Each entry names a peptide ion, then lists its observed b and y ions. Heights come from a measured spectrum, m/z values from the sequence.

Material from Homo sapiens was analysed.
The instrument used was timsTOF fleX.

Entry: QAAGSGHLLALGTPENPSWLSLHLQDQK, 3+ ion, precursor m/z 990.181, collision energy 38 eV
275.171 | 999 [y2]
415.194 | 649 [b5]
518.257 | 500 [y4]
631.341 | 390 [y5]
726.386 | 689 [y12++]
851.431 | 629 [b18++]
881.484 | 649 [y7]
975.489 | 500 [y17++]
1169.601 | 559 [b23++]
1177.632 | 899 [b13]
1347.685 | 120 [b26++]

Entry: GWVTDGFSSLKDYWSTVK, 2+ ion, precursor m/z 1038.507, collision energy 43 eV
343.176 | 443 [b3]
434.261 | 628 [y4]
444.224 | 999 [b4]
559.251 | 876 [b5]
620.340 | 268 [y5]
763.341 | 803 [b7]
783.404 | 906 [y6]
898.430 | 484 [y7]
1026.526 | 546 [y8]
1050.489 | 422 [b10]
1226.642 | 268 [y10]
1293.611 | 340 [b12]
1460.742 | 608 [y12]
1517.763 | 463 [y13]

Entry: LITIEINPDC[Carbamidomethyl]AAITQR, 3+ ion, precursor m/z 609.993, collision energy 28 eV
404.225 | 839 [y3]
410.211 | 670 [y7++]
467.724 | 808 [y8++]
516.251 | 861 [y9++]
517.309 | 659 [y4]
570.350 | 882 [b5]
573.272 | 521 [y10++]
588.346 | 957 [y5]
659.383 | 914 [y6]
683.434 | 872 [b6]
694.335 | 999 [y12++]
750.877 | 819 [y13++]
797.477 | 627 [b7]
819.414 | 872 [y7]
934.441 | 106 [y8]
1009.556 | 489 [b9]
1031.494 | 531 [y9]
1145.537 | 521 [y10]
1258.621 | 574 [y11]

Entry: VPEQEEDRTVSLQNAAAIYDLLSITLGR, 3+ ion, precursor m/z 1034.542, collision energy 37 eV
345.224 | 482 [y3]
446.272 | 714 [y4]
646.388 | 999 [y6]
872.556 | 571 [y8]
919.948 | 767 [b17++]
960.033 | 428 [y18++]
976.490 | 714 [b18++]
987.583 | 482 [y9]
1150.647 | 419 [y10]
1183.559 | 259 [b10]
1228.619 | 963 [b22++]
1263.731 | 455 [y11]
1328.677 | 473 [b24++]

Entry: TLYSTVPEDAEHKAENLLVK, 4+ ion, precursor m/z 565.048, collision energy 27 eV
215.139 | 330 [b2]
378.202 | 197 [b3]
457.787 | 221 [y8++]
526.317 | 213 [y9++]
566.282 | 151 [b5]
590.838 | 254 [y10++]
626.356 | 230 [y11++]
665.350 | 216 [b6]
683.870 | 340 [y12++]
715.435 | 84 [y6]
748.391 | 238 [y13++]
762.403 | 346 [b7]
786.472 | 302 [y7]
796.918 | 999 [y14++]
846.452 | 151 [y15++]
914.567 | 205 [y8]
940.492 | 200 [y17++]
1051.626 | 146 [y9]

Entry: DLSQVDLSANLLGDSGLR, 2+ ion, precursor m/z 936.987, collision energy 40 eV
432.257 | 389 [y4]
444.209 | 436 [b4]
547.283 | 87 [y5]
604.305 | 503 [y6]
658.304 | 583 [b6]
717.389 | 335 [y7]
830.473 | 557 [y8]
929.457 | 999 [b9]
1015.553 | 309 [y10]
1215.669 | 241 [y12]

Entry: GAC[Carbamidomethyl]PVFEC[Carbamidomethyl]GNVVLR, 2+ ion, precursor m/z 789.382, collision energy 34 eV
288.203 | 623 [y2]
289.096 | 752 [b3]
386.149 | 732 [b4]
387.271 | 950 [y3]
485.218 | 485 [b5]
600.383 | 594 [y5]
632.286 | 860 [b6]
657.404 | 495 [y6]
761.329 | 999 [b7]
817.435 | 682 [y7]
921.359 | 682 [b8]
946.477 | 297 [y8]
978.381 | 435 [b9]
1092.424 | 504 [b10]
1093.546 | 247 [y9]
1191.492 | 406 [b11]
1192.614 | 831 [y10]
1289.667 | 415 [y11]
1290.561 | 465 [b12]
1403.645 | 544 [b13]

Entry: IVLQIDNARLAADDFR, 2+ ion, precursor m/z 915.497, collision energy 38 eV
322.187 | 403 [y2]
437.214 | 307 [y3]
552.241 | 999 [y4]
623.278 | 682 [y5]
694.315 | 643 [y6]
807.400 | 845 [y7]
1023.595 | 394 [b9]
1207.716 | 797 [b11]
1278.753 | 922 [b12]

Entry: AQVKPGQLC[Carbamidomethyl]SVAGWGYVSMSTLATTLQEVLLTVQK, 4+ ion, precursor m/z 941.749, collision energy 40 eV
475.287 | 735 [y4]
524.319 | 599 [b5]
529.316 | 767 [y9++]
584.811 | 767 [b11++]
588.372 | 759 [y5]
648.840 | 999 [b13++]
701.456 | 416 [y6]
800.524 | 88 [y7]
822.483 | 416 [b8]
829.490 | 424 [y15++]
901.456 | 424 [b17++]
929.567 | 567 [y8]
944.972 | 480 [b18++]
1031.577 | 392 [y19++]
1057.625 | 328 [y9]
1161.074 | 703 [b22++]
1298.688 | 400 [y24++]

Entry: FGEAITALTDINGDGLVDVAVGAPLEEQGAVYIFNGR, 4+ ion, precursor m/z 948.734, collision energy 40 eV
334.140 | 412 [b3]
385.203 | 343 [y6++]
493.252 | 518 [y4]
518.261 | 587 [b5]
562.796 | 780 [y10++]
606.336 | 999 [y5]
619.309 | 312 [b6]
690.346 | 312 [b7]
691.839 | 475 [y12++]
769.399 | 275 [y6]
796.907 | 381 [y14++]
803.430 | 337 [b8]
832.426 | 343 [y15++]
860.936 | 637 [y16++]
868.468 | 662 [y7]
904.477 | 194 [b9]
910.471 | 599 [y17++]
945.989 | 887 [y18++]
995.523 | 568 [y19++]
996.526 | 599 [y9]
1019.504 | 462 [b10]
1053.037 | 425 [y20++]
1102.571 | 425 [y21++]
1132.589 | 406 [b11]
1187.624 | 662 [y23++]
1246.631 | 231 [b12]
1253.627 | 175 [y11]
1475.701 | 331 [b15]

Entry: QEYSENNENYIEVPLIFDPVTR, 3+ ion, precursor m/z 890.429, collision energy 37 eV
375.235 | 465 [y3]
472.288 | 708 [y4]
529.306 | 187 [y9++]
578.840 | 562 [y10++]
587.315 | 333 [y5]
637.246 | 680 [b5]
734.383 | 999 [y6]
847.467 | 631 [y7]
960.551 | 479 [y8]
1057.604 | 506 [y9]
1108.418 | 278 [b9]
1156.672 | 257 [y10]
1271.481 | 284 [b10]
1285.715 | 173 [y11]
1513.608 | 333 [b12]